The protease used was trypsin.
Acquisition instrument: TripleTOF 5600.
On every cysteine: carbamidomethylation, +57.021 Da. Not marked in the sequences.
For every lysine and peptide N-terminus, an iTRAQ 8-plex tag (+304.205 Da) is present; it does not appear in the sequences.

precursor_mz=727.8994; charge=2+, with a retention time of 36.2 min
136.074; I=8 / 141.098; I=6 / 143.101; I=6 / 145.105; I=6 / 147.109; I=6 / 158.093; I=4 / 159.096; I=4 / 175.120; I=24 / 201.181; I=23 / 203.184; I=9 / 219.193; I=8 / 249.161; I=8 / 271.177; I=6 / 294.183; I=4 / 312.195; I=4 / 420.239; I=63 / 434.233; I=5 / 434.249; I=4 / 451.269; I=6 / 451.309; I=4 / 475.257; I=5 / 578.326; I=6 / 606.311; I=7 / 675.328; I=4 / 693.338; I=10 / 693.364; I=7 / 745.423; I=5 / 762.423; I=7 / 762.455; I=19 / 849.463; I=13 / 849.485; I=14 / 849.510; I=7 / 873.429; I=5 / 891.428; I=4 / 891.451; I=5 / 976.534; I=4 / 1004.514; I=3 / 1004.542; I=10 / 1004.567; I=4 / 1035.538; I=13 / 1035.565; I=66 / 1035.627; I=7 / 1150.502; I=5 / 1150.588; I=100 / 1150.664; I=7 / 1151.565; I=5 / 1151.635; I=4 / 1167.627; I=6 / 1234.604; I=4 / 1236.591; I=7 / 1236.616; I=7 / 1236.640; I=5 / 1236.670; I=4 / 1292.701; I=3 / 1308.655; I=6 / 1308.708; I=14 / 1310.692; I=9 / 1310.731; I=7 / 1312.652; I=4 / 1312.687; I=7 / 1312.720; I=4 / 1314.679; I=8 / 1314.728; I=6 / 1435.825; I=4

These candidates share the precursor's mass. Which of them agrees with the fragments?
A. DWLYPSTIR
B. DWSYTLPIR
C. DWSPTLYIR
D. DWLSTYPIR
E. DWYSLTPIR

DWSPTLYIR, listed as C. The number of matched b and y ions is 5 for A, 7 for B, 10 for C, 5 for D and 5 for E.

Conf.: almost certain
Peak identities: 136.074 [Imm-Y]; 158.093 [y1-17]; 175.120 [y1]; 271.177 [y2-17]; 294.183 [internal PTL-18]; 312.195 [internal PTL]; 420.239 [b1]; 434.233 [y3-17]; 451.269 [y3]; 475.257 [internal PTLY]; 578.326 [a2]; 606.311 [b2]; 693.364 [b3]; 745.423 [y6-17]; 762.455 [y6]; 849.485 [y7]; 873.429 [b5-18]; 891.451 [b5]; 1004.542 [b6]; 1035.565 [y8]